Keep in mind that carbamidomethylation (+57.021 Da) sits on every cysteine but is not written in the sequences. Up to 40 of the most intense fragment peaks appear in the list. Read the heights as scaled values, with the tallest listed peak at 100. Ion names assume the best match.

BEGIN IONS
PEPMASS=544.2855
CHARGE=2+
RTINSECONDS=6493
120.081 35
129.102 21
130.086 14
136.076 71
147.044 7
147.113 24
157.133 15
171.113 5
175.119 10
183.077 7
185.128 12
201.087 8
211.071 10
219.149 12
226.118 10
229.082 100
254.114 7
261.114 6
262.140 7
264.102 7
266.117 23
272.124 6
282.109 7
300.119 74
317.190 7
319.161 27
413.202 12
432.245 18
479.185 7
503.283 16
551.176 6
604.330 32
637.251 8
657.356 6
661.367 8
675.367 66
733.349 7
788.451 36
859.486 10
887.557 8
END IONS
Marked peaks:
147.113 → y1
262.140 → y2
319.161 → y3
432.245 → y4
503.283 → y5
604.330 → y6
675.367 → y7
788.451 → y8
859.486 → y9
229.082 → b2
300.119 → b3
413.202 → b4
129.102 → y1-18
130.086 → y1-17
657.356 → y7-18
211.071 → b2-18
282.109 → b3-18
201.087 → a2
272.124 → a3
157.133 → int(AL-28)
171.113 → int(LG)
185.128 → int(AL)
Assignment: (+42.01)-DAALATALGDK - 80%; alternatively another sequence or form - 20%
Neutral mass: 1086.556 Da

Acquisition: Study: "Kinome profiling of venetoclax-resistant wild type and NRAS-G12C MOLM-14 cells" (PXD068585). Organism of origin: Homo sapiens. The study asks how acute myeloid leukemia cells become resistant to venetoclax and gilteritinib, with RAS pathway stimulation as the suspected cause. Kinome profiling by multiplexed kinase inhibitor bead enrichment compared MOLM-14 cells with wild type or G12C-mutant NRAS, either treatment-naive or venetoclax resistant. Recorded for this sample: strain: MOLM-14; material: cells; genotype: NRAS G12C; extract: multiplexed kinase inhibitor bead enrichment. Digestion: trypsin. Mass spectrometer Q Exactive HF, fragmentation HCD.